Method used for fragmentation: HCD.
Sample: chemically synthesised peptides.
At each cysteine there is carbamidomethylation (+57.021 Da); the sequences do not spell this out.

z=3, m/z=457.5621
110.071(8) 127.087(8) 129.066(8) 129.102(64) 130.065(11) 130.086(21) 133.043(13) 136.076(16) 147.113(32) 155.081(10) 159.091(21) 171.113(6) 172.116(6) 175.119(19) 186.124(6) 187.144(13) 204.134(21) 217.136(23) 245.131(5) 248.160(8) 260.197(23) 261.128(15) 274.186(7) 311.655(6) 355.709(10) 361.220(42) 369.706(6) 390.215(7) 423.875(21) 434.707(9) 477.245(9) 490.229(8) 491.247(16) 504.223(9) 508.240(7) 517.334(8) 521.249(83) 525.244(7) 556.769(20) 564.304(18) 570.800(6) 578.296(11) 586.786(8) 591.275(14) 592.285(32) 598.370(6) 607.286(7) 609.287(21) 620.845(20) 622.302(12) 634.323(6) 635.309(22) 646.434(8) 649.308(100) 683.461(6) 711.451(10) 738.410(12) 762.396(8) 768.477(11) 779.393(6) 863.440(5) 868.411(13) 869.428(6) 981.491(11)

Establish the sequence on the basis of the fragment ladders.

At charge 3+, a precursor m/z of 457.5621 gives a neutral mass of 1369.664 Da.

Reading from the C-terminal end, the y series starts at water plus a proton (19.018):
y1 175.119: +156.101 = R
y2 274.186: +99.067 = V
y3 361.220: +87.034 = S
y4 521.249: +160.029 = C(+57.02)
y5 592.285: +71.036 = A
y6 649.308: +57.023 = G
y7 762.396: +113.088 = L/I
y8 863.440: +101.044 = T
From: last y ion; to: whole peptide (MH+); difference: 507.23 = an unresolved gap

b ladder, starting at 1.007 for a proton, read from the N-terminus:
b(n) 508.240: +507.233 = an unresolved gap
b(n) 609.287: +101.047 = T
b(n) 779.393: +170.106 = a gap that may be A + V, or G + L/I (this step gives no order)

These singly charged ions give only part of the sequence: {507.233}TLGACSVR. I and L are not distinguished.

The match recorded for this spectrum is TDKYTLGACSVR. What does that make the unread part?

507.233 Da is TDKY, whose residues add up to 507.233.
Whole peptide: calculated 1369.666 Da, measured 1369.664.

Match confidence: confident
Ion assignments: 129.066 -> int(GA) | 133.043 -> imm C(cam) | 136.076 -> imm Y | 171.113 -> int(LG) | 175.119 -> y1 | 261.128 -> y4^2 | 274.186 -> y2 | 361.220 -> y3 | 490.229 -> b4-H2O | 504.223 -> y4-NH3 | 508.240 -> b4 | 521.249 -> y4 | 591.275 -> b5-H2O | 592.285 -> y5 | 609.287 -> b5 | 649.308 -> y6 | 762.396 -> y7 | 779.393 -> b7 | 863.440 -> y8